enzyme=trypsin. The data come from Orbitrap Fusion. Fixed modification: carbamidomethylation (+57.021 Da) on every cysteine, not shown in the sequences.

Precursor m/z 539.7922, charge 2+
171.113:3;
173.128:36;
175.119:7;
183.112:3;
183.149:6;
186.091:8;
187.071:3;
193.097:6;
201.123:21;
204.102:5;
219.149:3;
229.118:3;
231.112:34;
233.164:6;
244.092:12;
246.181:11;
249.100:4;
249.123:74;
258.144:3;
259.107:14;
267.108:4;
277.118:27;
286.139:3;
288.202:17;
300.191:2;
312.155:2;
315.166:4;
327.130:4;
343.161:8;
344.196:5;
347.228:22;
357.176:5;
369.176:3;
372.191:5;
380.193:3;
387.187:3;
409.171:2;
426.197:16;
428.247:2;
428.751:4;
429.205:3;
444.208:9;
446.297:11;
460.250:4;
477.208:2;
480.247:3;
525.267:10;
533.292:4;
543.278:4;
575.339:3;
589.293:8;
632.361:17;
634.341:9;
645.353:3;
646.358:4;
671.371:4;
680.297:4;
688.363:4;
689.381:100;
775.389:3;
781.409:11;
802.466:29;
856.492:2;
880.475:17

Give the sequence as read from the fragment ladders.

Precursor m/z 539.7922, charge 2+, neutral mass 1077.570 Da.

y series, C-terminal residue first, counted from water plus a proton (19.018):
y2 246.181: +227.163 = a gap, perhaps K + V
y3 347.228: +101.047 = T
y4 446.297: +99.069 = V
y5 575.339: +129.042 = E
y6 632.361: +57.022 = G
y7 689.381: +57.020 = G
y8 802.466: +113.085 = L/I
Last y ion to MH+: 276.11 = a gap, perhaps E + F

What the steps support is <gap 276.11>LGGEVT<gap 227.163>; they leave the rest open. Mass does not tell L from I, so L stands for either.

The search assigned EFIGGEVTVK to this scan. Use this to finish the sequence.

276.11: EF, 276.111 by calculation
227.163: VK, 227.163 by calculation
Peptide mass: 1077.571 Da (calculated).

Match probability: 0.99
Ions assigned: IG internal 171.113; VT-CO internal 173.128; VT-H2O internal 183.112; GE internal 187.071; VT internal 201.123; EV internal 229.118; GGE internal 244.092; y2 246.181; a2 249.123; b2-H2O 259.107; b2 277.118; GEV internal 286.139; VTV internal 300.191; GGEV internal 343.161; y3 347.228; IGGE internal 357.176; b3-H2O 372.191; GEVT internal 387.187; y4 446.297; y5 575.339; y6 632.361; y7-H2O 671.371; y7 689.381; y8 802.466
Apparently also in the isolation window: EHIDANYSVEGDLR (3+, m/z 539.92): y1 175.119; b2 267.108; y2 288.202; b3 380.193; y4 460.250; y5 589.293; b6 680.297; y6 688.363; y7 775.389